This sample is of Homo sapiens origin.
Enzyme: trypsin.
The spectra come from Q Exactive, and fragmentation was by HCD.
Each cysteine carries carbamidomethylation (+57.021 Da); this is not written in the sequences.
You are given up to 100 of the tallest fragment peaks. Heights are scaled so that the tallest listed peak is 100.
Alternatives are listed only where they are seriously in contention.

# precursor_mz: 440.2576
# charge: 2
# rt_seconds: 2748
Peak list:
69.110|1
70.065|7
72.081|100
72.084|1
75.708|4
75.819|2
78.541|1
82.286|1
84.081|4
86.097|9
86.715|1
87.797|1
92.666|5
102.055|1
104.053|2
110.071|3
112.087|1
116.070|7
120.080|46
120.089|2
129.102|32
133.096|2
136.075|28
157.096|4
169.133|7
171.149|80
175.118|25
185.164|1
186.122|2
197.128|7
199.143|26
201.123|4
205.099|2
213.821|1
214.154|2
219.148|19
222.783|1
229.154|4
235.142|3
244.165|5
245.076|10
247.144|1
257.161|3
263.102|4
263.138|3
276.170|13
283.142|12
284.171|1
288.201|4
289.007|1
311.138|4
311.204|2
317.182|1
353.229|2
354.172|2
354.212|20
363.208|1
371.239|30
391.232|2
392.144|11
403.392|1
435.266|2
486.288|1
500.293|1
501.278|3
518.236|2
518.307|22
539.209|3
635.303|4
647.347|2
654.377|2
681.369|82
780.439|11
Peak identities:
y1: 175.12
y3: 371.24
y4: 518.31
y5: 681.37
y6: 780.44
b2: 199.14
y2-NH3: 257.16
y3-H2O: 353.23
y3-NH3: 354.21
y4-H2O: 500.29
y4-NH3: 501.28
a2: 171.15
internal-PV-CO: 169.13
internal-PV: 197.13
internal-VY-CO: 235.14
internal-VY: 263.14
internal-YF-CO: 283.14
internal-YF: 311.14
immonium P: 70.07
immonium V: 72.08
immonium R-NH3: 112.09
immonium F: 120.08
immonium Y: 136.08
Assignment: VVYFPVR
Probability: 0.99
Next best: none close
Mods: none; Formula: C44H66N10O9; Matched intensity: 73%; Cleavages seen: 5 of 6; From protein: Glutathione S-transferase P (GSTP1, P09211); Measured neutral mass: 878.501 Da